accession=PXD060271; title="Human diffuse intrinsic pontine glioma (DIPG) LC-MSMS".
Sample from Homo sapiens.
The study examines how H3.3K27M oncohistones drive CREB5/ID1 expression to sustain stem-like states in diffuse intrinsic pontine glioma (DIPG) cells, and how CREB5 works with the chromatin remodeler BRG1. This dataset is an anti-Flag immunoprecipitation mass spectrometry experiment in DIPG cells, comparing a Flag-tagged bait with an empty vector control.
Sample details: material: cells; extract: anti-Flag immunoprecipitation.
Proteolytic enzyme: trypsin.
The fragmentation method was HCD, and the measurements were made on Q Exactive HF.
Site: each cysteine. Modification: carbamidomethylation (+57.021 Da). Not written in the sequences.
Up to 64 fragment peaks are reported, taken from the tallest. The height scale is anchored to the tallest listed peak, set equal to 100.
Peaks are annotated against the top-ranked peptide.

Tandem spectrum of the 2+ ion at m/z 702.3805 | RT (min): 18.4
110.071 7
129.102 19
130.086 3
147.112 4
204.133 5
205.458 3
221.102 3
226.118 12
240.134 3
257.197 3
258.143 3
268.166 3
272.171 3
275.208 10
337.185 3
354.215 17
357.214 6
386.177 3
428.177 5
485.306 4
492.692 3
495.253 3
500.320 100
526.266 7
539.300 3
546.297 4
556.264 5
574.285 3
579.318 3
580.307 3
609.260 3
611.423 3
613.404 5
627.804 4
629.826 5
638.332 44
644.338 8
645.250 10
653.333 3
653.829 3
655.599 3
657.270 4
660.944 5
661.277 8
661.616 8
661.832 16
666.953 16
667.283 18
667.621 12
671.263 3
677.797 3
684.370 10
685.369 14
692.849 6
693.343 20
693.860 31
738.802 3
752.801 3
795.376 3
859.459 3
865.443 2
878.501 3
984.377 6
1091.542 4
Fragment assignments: 693.860 is precursor-NH3++; 129.102 is y_1-H2O; 526.266 is y_5; 204.133 is y_2; 147.112 is y_1; 1091.542 is y_10; 539.300 is b_4; 653.333 is b_5; 878.501 is b_7; 130.086 is y_1-NH3; 865.443 is y_8
Ranking:
1. RRPENPKPQD(-h2o)GK: 35%
2. another sequence or form: 65%